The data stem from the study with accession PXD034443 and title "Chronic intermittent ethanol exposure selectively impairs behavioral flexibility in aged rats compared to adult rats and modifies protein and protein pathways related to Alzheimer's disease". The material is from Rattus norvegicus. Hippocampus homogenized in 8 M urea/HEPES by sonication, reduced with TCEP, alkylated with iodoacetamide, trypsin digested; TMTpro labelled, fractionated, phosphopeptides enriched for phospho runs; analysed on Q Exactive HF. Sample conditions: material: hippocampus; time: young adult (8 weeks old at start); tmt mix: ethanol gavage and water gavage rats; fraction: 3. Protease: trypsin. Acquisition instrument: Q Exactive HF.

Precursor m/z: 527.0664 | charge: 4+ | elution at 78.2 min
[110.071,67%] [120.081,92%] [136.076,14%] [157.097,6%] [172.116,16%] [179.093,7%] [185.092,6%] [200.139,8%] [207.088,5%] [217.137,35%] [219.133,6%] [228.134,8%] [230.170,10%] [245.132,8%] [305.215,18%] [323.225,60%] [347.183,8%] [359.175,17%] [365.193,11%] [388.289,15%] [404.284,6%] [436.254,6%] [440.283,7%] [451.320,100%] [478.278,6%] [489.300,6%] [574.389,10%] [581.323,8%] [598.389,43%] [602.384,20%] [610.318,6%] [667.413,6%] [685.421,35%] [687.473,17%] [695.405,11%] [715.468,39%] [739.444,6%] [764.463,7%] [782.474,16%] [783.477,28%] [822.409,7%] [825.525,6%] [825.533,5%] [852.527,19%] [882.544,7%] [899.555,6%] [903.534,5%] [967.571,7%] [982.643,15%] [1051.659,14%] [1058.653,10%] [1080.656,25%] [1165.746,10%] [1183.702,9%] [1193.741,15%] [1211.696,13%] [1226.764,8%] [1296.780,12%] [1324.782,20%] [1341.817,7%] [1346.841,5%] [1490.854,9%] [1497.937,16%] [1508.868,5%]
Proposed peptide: (+304.21)-MLNIHPSLLPSFK(+304.21)
Certainty: 0.90
Modified residues: a TMTpro tag on the N-terminus and a TMTpro tag on K13
Molecular formula: C86[13C]14H163N19[15N]4O23S
Backbone bonds with an ion: 5 of 12
Protein match: Trifunctional purine biosynthetic protein adenosine-3 (Gart, A6JLG8)
Residues: 911-923
Annotated peaks:
[110.071,67%] [imm(H)] [120.081,92%] [imm(F)] [136.076,14%] [n/a] [157.097,6%] [n/a] [172.116,16%] [n/a] [179.093,7%] [n/a] [185.092,6%] [n/a] [200.139,8%] [n/a] [207.088,5%] [n/a] [217.137,35%] [n/a] [219.133,6%] [n/a] [228.134,8%] [n/a] [230.170,10%] [n/a] [245.132,8%] [n/a] [305.215,18%] [tag ion] [323.225,60%] [n/a] [347.183,8%] [n/a] [359.175,17%] [n/a] [365.193,11%] [NIH internal] [388.289,15%] [n/a] [404.284,6%] [n/a] [436.254,6%] [b1+] [440.283,7%] [n/a] [451.320,100%] [y1+] [478.278,6%] [LNIH internal] [489.300,6%] [n/a] [574.389,10%] [n/a] [581.323,8%] [n/a] [598.389,43%] [y2+] [602.384,20%] [n/a] [610.318,6%] [n/a] [667.413,6%] [y3-H2O+] [685.421,35%] [y3+] [687.473,17%] [n/a] [695.405,11%] [n/a] [715.468,39%] [n/a] [739.444,6%] [n/a] [764.463,7%] [y4-H2O+] [782.474,16%] [y4+] [783.477,28%] [n/a] [822.409,7%] [n/a] [825.525,6%] [n/a] [825.533,5%] [n/a] [852.527,19%] [n/a] [882.544,7%] [n/a] [899.555,6%] [n/a] [903.534,5%] [n/a] [967.571,7%] [n/a] [982.643,15%] [n/a] [1051.659,14%] [n/a] [1058.653,10%] [n/a] [1080.656,25%] [n/a] [1165.746,10%] [n/a] [1183.702,9%] [n/a] [1193.741,15%] [n/a] [1211.696,13%] [n/a] [1226.764,8%] [n/a] [1296.780,12%] [n/a] [1324.782,20%] [n/a] [1341.817,7%] [n/a] [1346.841,5%] [n/a] [1490.854,9%] [n/a] [1497.937,16%] [n/a] [1508.868,5%] [n/a]